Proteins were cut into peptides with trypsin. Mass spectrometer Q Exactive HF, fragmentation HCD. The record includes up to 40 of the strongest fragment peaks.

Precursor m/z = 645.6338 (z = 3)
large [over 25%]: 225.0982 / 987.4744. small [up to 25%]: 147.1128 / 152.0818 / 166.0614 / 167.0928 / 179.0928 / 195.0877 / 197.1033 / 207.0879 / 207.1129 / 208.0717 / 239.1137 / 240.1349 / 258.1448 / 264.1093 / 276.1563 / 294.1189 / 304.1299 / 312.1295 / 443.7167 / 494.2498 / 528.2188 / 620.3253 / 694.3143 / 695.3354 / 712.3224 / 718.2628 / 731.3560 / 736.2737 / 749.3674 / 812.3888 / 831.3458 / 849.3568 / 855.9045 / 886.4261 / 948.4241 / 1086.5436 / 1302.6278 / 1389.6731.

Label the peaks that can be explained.
147.1128,y1
197.1033,a2
207.0879,b2-H2O
225.0982,b2
239.1137,TH internal
258.1448,y2-H2O
276.1563,y2
294.1189,b3-H2O
304.1299,SCL internal
312.1295,b3
443.7167,y8(2+)
528.2188,b5-H2O
620.3253,y6
695.3354,y13(2+)
718.2628,b7-H2O
731.3560,y7-H2O
736.2737,b7
749.3674,y7
812.3888,y15(2+)
831.3458,b8-H2O
849.3568,b8
855.9045,y16(2+)
886.4261,y8
948.4241,b9
987.4744,y9
1086.5436,y10
1302.6278,y12
1389.6731,y13

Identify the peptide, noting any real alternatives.
SHSSFSCLVTHEGSTVEK (confidence 99%)

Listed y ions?
y1, y2, y6, y7, y8, y9, y10, y12, y13, y15 and y16.

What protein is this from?
Ig-like domain-containing protein (A0A452QA21, Ursus americanus), residues 90 to 107 (other genes whose proteins hold it: 7).